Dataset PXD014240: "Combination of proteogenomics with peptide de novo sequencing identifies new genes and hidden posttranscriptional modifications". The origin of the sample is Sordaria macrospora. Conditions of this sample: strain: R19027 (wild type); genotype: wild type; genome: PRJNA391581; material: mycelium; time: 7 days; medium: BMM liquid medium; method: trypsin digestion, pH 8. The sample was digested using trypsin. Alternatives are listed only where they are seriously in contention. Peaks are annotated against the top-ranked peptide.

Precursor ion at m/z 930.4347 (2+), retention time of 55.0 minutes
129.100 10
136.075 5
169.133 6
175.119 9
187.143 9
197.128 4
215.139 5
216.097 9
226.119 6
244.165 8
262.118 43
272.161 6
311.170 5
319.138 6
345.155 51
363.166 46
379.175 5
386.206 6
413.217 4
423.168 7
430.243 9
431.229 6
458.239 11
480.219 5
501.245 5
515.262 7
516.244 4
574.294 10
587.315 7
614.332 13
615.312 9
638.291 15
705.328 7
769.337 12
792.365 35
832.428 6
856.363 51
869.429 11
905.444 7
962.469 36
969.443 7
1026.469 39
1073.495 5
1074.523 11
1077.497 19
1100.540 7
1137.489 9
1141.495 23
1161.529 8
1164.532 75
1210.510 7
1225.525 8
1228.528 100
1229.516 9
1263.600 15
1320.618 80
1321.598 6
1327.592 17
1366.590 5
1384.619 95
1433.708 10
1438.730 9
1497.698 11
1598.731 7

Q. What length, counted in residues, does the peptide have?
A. 18 residues.

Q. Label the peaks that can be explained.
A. y(1) +R at 175.119; y(3) +GM[+15.9949] at 379.175; y(4) +T at 480.219; y(6) +GT at 638.291; y(7) +M at 769.337; y(8) +S at 856.363; y(9) +I at 969.443; y(10) +G at 1026.469; y(11) +D at 1141.495; y(12) +S at 1228.528; y(13) +V at 1327.592; y(14) +G at 1384.619; y(15) +I at 1497.698; b(2) +FN at 262.118; b(3) +T at 363.166; y(6)-CH4SO at 574.294; y(8)-CH4SO at 792.365; y(9)-CH4SO at 905.444; y(10)-CH4SO at 962.469; y(11)-CH4SO at 1077.497; y(12)-CH4SO at 1164.532; y(12)-H2O at 1210.510; y(13)-CH4SO at 1263.600; y(14)-CH4SO at 1320.618; y(15)-CH4SO at 1433.708; b(3)-H2O at 345.155; b(4)-H2O at 458.239; b(5)-H2O at 515.262; b(5)-NH3 at 516.244; b(6)-H2O at 614.332; b(6)-NH3 at 615.312; int TI-CO at 187.143; int TI-H2O at 197.128; int TI at 215.139; int NT at 216.097; int TIG at 272.161

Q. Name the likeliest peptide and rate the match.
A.
#1 FNTIGVSDGISMGTTGM[+15.9949]R, 99%

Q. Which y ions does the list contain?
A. y1, y3, y4, y6, y7, y8, y9, y10, y11, y12, y13, y14 and y15.

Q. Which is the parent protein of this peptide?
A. dihydroxy-acid dehydratase (SMACR_02748, A0A8S9A2C2), residues 111 to 128; the same sequence is also encoded elsewhere (other genes: 1).